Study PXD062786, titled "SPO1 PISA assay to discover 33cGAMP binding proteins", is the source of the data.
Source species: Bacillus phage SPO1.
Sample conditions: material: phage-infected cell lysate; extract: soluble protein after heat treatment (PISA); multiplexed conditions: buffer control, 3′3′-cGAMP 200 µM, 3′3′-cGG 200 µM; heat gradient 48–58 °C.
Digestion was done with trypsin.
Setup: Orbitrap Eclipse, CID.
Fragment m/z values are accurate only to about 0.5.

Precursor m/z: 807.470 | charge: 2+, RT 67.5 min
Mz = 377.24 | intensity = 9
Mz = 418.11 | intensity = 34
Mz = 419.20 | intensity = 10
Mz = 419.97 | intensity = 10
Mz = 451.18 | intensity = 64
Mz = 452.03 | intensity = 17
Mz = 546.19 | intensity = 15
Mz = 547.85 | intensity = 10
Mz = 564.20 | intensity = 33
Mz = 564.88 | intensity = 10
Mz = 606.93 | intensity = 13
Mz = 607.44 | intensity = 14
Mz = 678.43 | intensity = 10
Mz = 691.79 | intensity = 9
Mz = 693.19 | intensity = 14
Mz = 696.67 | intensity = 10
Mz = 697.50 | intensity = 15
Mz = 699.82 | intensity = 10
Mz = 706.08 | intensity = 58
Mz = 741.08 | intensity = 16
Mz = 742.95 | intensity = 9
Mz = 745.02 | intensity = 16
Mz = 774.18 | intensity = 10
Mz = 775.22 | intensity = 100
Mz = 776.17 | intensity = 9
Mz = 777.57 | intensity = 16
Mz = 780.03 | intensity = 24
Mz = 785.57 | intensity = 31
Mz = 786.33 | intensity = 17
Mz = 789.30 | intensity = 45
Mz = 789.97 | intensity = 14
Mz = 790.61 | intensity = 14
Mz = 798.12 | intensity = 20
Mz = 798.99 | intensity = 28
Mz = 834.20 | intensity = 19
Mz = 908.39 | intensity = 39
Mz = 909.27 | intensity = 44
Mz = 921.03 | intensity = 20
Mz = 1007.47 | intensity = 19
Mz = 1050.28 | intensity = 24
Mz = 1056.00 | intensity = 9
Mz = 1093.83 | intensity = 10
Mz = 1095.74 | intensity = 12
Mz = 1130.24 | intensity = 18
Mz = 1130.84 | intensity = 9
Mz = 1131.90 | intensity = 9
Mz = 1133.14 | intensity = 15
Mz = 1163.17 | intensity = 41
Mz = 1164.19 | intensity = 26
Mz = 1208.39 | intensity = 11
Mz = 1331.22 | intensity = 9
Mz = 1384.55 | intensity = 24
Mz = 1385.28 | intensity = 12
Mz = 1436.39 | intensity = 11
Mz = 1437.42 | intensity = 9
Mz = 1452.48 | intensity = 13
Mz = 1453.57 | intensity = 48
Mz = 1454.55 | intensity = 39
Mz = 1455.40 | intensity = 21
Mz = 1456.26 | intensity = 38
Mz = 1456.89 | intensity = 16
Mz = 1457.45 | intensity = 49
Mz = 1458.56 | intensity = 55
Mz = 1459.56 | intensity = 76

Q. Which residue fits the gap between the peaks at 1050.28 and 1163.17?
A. gap=112.89; residue=leucine or isoleucine (L/I); residue mass=113.08

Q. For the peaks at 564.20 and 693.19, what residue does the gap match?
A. The step is 128.99; glutamate (E) has residue mass 129.04 and matches it.

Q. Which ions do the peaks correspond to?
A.
451.18: y1 +K(+304.21)
564.20: y2 +L
693.19: y3 +E
780.03: y4 +S
908.39: y6 +GA
1007.47: y7 +V
1208.39: y9 +SN
606.93: b3 +(+304.21)-TSN
706.08: b4 +V
834.20: b6 +GA
1050.28: b8 +SE
1163.17: b9 +L
546.19: y2-18
798.12: parent-18^2
452.03: y1 iso1
1164.19: b9 iso1

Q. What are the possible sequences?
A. {"(+304.21)-TSNVGASELK(+304.21)": 0.99}